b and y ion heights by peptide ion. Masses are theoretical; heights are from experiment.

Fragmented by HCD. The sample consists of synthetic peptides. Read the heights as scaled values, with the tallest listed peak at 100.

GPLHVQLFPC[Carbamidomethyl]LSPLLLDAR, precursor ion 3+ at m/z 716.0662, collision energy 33
(1349.70 4) [b12]
(1262.67 5) [b11]
(1254.69 21) [y11]
(1157.63 8) [y10]
(1149.59 8) [b10]
(997.60 22) [y9]
(893.51 27) [b16²⁺]
(892.50 60) [b8]
(884.52 53) [y8]
(797.49 100) [y7]
(780.42 3) [b14²⁺]
(745.44 24) [b7]
(700.44 14) [y6]
(675.36 3) [b12²⁺]
(632.35 12) [b6]
(627.85 20) [y11²⁺]
(587.35 25) [y5]
(579.32 1) [y10²⁺]
(575.30 4) [b10²⁺]
(504.29 8) [b5]
(495.28 5) [b9²⁺]
(474.27 13) [y4]
(446.76 7) [b8²⁺]
(442.76 5) [y8²⁺]
(405.22 3) [b4]
(399.25 21) [y7²⁺]
(373.22 3) [b7²⁺]
(361.18 6) [y3]
(316.68 2) [b6²⁺]
(268.17 1) [b3]
(246.16 41) [y2]
(175.12 4) [y1]
(155.08 2) [b2]

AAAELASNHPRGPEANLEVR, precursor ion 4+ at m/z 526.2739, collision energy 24
(880.46 2) [y16²⁺]
(823.92 3) [y15²⁺]
(793.89 2) [b16²⁺]
(788.40 2) [y14²⁺]
(744.89 1) [y13²⁺]
(687.87 1) [y12²⁺]
(677.68 19) [y19³⁺]
(654.00 100) [y18³⁺]
(630.33 23) [y17³⁺]
(619.34 7) [y11²⁺]
(614.31 1) [b7]
(588.30 6) [b12²⁺]
(587.31 25) [y16³⁺]
(549.62 13) [y15³⁺]
(529.59 1) [b16³⁺]
(525.94 28) [y14³⁺]
(516.31 1) [y4]
(496.93 1) [y13³⁺]
(491.58 1) [b15³⁺]
(456.25 2) [b5]
(403.23 3) [y3]
(343.16 2) [b4]
(315.68 1) [y5²⁺]
(274.19 5) [y2]
(214.12 5) [b3]
(175.12 1) [y1]
(143.08 29) [b2]

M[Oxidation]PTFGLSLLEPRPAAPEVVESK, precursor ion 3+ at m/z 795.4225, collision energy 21
(1279.70 2) [y12]
(1119.11 19) [y21²⁺]
(1105.56 13) [b10]
(1076.06 12) [b20²⁺]
(1070.59 51) [y20²⁺]
(1020.06 49) [y19²⁺]
(1011.54 3) [b19²⁺]
(976.52 4) [b9]
(962.01 4) [b18²⁺]
(946.53 100) [y18²⁺]
(918.02 17) [y17²⁺]
(912.47 5) [b17²⁺]
(863.43 3) [b8]
(861.48 64) [y16²⁺]
(817.96 18) [y15²⁺]
(761.42 32) [y14²⁺]
(750.35 2) [b7]
(704.88 28) [y13²⁺]
(679.86 2) [b12²⁺]
(663.32 6) [b6]
(640.35 73) [y12²⁺]
(550.23 2) [b5]
(493.21 11) [b4]
(462.26 3) [y4]
(363.19 3) [y3]
(346.14 10) [b3]
(245.10 32) [b2]
(234.14 12) [y2]
(147.11 5) [y1]

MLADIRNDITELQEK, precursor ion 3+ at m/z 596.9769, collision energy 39
(929.45 29) [b8]
(860.47 13) [y7]
(829.44 21) [y14²⁺]
(772.90 61) [y13²⁺]
(747.39 37) [y6]
(737.38 14) [y12²⁺]
(679.87 100) [y11²⁺]
(646.34 18) [y5]
(544.28 8) [b5]
(517.30 40) [y4]
(404.21 25) [y3]
(316.17 8) [b3]
(276.16 45) [y2]
(259.15 7) [y4²⁺]
(245.13 67) [b2]
(147.11 96) [y1]

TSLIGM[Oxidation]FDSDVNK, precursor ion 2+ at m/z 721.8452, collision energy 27
(1341.64 1) [y12]
(1296.58 1) [b12]
(1254.60 4) [y11]
(1182.53 1) [b11]
(1141.52 29) [y10]
(1083.47 1) [b10]
(1028.44 100) [y9]
(971.41 12) [y8]
(881.41 2) [b8]
(824.38 19) [y7]
(766.38 1) [b7]
(677.31 10) [y6]
(671.32 3) [y12²⁺]
(627.81 17) [y11²⁺]
(619.31 2) [b6]
(571.26 18) [y10²⁺]
(562.28 11) [y5]
(514.72 3) [y9²⁺]
(486.21 3) [y8²⁺]
(475.25 3) [y4]
(472.28 2) [b5]
(415.26 12) [b4]
(360.22 6) [y3]
(302.17 57) [b3]
(261.16 13) [y2]
(189.09 13) [b2]
(147.11 4) [y1]